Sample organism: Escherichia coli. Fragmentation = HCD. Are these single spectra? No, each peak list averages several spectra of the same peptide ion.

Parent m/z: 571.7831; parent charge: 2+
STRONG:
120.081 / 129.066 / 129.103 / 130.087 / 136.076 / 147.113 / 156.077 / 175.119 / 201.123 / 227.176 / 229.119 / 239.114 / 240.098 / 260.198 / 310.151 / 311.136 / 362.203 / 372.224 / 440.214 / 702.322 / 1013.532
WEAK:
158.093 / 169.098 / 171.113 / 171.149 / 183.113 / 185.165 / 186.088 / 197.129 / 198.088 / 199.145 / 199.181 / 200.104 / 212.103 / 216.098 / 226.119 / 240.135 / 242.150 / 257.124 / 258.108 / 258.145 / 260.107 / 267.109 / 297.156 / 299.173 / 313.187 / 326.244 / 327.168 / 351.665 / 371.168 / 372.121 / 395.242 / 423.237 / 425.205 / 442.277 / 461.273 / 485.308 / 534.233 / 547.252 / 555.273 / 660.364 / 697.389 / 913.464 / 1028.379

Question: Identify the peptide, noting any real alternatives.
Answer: QQALPAYSQH [99%]

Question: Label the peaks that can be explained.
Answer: {"156.077": "y1+", "371.168": "y3+", "534.233": "y4+", "702.322": "y6+", "351.665": "y6++", "257.124": "b2+", "267.109": "y2-NH3+", "239.114": "b2-H2O+", "240.098": "b2-NH3+", "310.151": "b3-H2O+", "311.136": "b3-NH3+", "423.237": "b4-H2O+", "313.187": "QAL internal", "547.252": "PAYSQ internal", "136.076": "Imm-Y"}